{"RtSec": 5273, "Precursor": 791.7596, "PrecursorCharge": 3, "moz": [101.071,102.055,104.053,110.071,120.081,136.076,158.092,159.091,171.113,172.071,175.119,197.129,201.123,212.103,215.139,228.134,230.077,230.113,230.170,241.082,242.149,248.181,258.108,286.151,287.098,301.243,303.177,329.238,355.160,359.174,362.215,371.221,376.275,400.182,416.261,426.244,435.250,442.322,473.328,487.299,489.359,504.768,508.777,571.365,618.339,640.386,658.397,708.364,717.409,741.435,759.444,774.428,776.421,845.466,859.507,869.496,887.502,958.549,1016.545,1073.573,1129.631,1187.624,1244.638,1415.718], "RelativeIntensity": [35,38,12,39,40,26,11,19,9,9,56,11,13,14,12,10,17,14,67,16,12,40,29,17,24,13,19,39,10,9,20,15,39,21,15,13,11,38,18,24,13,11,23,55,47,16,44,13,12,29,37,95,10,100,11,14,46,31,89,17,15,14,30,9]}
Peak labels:
175.119	y(1) +R
303.177	y(2) +Q
416.261	y(3) +L
487.299	y(4) +A
618.339	y(5) +M
717.409	y(6) +V
774.428	y(7) +G
845.466	y(8) +A
958.549	y(9) +L
1073.573	y(10) +D
1187.624	y(11) +N
1244.638	y(12) +G
329.238	b(1) +(tmt)-V
442.322	b(2) +I
571.365	b(3) +E
658.397	b(4) +S
759.444	b(5) +T
887.502	b(6) +Q
1016.545	b(7) +E
1129.631	b(8) +L
1415.718	b(11) +GND
158.092	y(1)-17
286.151	y(2)-17
640.386	b(4)-18
741.435	b(5)-18
869.496	b(6)-18
301.243	a(1)
859.507	a(6)
171.113	int LG
172.071	int GN
212.103	int TQ-18
228.134	int AGV
230.077	int ND
230.113	int TQ
242.149	int LQ
258.108	int QE
287.098	int GND
359.174	int AGVM
400.182	int LGND
101.071	Q immonium
102.055	E immonium
104.053	M immonium
230.170	cleaved tag
Assignment: (tmt)-VIESTQELGNDLAGVMALQR 0.99
Modified residues: a TMT 6/10/11-plex tag on the N-terminus; Formula: C98[13C]4H174N27[15N]O34S; Monoisotopic mass: 2372.2572 Da; Matched intensity: 75%; Bonds covered: 19 of 19; From protein: Spectrin beta chain (SPTBN1, I3KE46); Protein positions: 977-996; Organism: Oreochromis niloticus; Measured neutral mass: 2372.257 Da

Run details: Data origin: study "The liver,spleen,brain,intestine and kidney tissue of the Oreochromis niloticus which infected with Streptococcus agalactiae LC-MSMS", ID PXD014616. Taxonomy: Oreochromis niloticus niloticus. Conditions of this sample: fraction: 10. The protein sample was treated with trypsin for digestion. Instrument used: Q Exactive. Fragmentation used: HCD.